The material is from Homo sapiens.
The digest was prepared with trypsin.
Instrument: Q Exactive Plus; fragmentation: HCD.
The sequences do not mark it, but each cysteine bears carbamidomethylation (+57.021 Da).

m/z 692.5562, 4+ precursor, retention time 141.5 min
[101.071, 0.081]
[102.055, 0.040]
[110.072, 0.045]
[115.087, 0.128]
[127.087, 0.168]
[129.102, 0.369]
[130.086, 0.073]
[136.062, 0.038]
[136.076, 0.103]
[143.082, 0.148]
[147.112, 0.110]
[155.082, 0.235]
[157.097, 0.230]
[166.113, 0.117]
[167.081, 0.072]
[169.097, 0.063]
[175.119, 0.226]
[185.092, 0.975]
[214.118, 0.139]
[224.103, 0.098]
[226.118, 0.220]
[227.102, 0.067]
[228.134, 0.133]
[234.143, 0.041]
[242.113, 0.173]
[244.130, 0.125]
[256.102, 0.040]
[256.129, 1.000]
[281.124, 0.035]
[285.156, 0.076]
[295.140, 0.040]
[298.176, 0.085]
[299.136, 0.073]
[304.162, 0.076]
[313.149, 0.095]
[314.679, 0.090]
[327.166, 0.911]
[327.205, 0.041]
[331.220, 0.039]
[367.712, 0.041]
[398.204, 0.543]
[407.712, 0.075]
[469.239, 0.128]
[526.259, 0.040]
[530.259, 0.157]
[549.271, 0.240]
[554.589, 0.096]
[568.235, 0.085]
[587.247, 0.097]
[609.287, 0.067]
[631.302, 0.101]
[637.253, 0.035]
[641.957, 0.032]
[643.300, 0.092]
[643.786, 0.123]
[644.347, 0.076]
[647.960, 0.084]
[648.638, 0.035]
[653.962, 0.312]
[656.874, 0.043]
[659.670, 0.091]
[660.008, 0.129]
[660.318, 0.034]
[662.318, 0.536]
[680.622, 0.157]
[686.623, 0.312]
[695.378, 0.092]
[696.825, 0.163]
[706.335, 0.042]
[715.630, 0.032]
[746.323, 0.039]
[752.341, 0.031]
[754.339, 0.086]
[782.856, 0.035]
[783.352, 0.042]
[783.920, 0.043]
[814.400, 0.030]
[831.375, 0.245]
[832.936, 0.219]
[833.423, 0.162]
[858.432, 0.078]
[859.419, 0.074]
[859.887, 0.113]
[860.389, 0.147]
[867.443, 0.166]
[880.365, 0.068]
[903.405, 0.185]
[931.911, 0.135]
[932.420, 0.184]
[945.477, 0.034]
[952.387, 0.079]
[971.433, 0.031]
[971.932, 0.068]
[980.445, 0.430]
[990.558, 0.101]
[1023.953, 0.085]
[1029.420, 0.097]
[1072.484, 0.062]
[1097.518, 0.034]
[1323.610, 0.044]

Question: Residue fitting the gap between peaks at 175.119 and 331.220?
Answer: The gap is 156.101, which matches arginine (R), residue mass 156.101.

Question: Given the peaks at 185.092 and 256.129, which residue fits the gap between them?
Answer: For a gap of 71.037, the match is alanine (A), with residue mass 71.037.

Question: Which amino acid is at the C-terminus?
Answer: That is arginine (R).

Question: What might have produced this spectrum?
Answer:
* [Acetyl]-AAAAAAGPSPGSGPGDS[Phospho]PEGPEGEAPERR	firm, 99%

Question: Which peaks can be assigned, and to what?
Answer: immonium E 102.055, int(AA-CO) 115.087, int(GP-CO) 127.087, int(AA) 143.082, int(GP) 155.082, a(2) 157.097, y(2)++ 166.113, b(2)-H2O 167.081, int(AP) 169.097, y(1) 175.119, b(2) 185.092, int(AAA) 214.118, int(GPS-H2O) 224.103, int(AGP) 226.118, int(PE) 227.102, a(3) 228.134, int(GPS) 242.113, b(3) 256.129, int(AAAA) 285.156, int(PGSG) 299.136, int(AGPS) 313.149, y(5)++ 314.679, b(4) 327.166, y(2) 331.220, b(5) 398.204, y(7)++ 407.712, b(6) 469.239, b(7) 526.259, y(10)++ 549.271, y(16)+++ 587.247, y(12)++ 662.318, y(20)+++ 686.623, y(13)-H3PO4++ 696.825, y(21)+++ 715.630, y(14)-H3PO4++ 754.339, y(15)-H3PO4++ 782.856, y(15)-H3PO4++ isotope 783.352, y(16)-H3PO4++ 831.375, y(17)-H3PO4++ 859.887, y(17)-H3PO4++ isotope 860.389, y(16)++ 880.365, y(18)-H3PO4++ 903.405, y(19)-H3PO4++ 931.911, y(19)-H3PO4++ isotope 932.420, y(18)++ 952.387, y(20)-H3PO4++ 980.445, y(21)-H3PO4++ 1023.953, y(20)++ 1029.420, y(22)-H3PO4++ 1072.484

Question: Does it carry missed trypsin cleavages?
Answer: The count is 1, after R28.